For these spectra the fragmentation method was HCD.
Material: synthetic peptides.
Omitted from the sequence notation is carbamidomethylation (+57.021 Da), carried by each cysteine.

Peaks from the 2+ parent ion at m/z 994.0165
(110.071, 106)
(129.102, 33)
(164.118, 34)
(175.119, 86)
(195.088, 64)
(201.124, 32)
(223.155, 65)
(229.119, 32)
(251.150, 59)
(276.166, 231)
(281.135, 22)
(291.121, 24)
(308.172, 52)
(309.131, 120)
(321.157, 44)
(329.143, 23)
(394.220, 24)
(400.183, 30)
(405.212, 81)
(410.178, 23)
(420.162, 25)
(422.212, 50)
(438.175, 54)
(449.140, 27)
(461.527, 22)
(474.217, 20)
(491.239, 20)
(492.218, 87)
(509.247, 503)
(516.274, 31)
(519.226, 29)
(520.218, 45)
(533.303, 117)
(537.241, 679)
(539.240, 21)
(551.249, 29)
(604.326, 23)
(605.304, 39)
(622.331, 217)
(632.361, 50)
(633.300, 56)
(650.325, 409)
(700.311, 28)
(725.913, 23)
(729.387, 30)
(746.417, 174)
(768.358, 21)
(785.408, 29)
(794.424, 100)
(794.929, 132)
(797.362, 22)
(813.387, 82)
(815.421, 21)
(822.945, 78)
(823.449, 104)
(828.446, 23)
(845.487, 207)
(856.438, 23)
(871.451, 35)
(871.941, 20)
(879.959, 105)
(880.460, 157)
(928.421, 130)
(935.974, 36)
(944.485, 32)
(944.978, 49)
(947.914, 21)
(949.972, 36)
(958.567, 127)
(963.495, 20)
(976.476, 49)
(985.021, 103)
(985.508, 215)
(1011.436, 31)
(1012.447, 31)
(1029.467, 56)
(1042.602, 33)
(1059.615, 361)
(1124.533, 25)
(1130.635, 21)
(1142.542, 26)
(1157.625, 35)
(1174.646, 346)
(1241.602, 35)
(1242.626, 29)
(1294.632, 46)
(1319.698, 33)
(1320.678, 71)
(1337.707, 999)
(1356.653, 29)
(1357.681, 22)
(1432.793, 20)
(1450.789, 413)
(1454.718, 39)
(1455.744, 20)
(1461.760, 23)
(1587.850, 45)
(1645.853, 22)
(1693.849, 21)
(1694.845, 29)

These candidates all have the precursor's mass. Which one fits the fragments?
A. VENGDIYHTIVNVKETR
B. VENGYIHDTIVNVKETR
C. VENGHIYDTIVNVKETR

Choice C, VENGHIYDTIVNVKETR. Matched ions (b and y): 22 for A, 24 for B and 27 for C.

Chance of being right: 0.99
Peak identities:
110.071  imm(H)
175.119  y1
195.088  int(GH)
201.124  a2
223.155  int(HI-CO)
229.119  b2
251.150  int(HI)
276.166  y2
308.172  int(GHI)
309.131  int(NGH)
400.183  b4
405.212  y3
422.212  int(NGHI)
438.175  int(ENGH)
509.247  a5
516.274  y4-NH3
519.226  b5-H2O
520.218  b5-NH3
533.303  y4
537.241  b5
622.331  a6
633.300  b6-NH3
650.325  b6
729.387  y6-NH3
746.417  y6
794.424  y13++
794.929  y13++ isotope
813.387  b7
822.945  y14++
823.449  y14++ isotope
828.446  y7-NH3
845.487  y7
856.438  b15++
871.451  y15-NH3++
879.959  y15++
880.460  y15++ isotope
928.421  b8
935.974  y16-NH3++
944.485  y16++
958.567  y8
985.021  precursor-H2O++
985.508  precursor-NH3++
1012.447  b9-NH3
1029.467  b9
1042.602  y9-NH3
1059.615  y9
1124.533  b10-H2O
1142.542  b10
1157.625  y10-NH3
1174.646  y10
1241.602  b11
1319.698  y11-H2O
1320.678  y11-NH3
1337.707  y11
1432.793  y12-H2O
1450.789  y12
1454.718  b13
1587.850  y13
1693.849  b15-H2O
1694.845  b15-NH3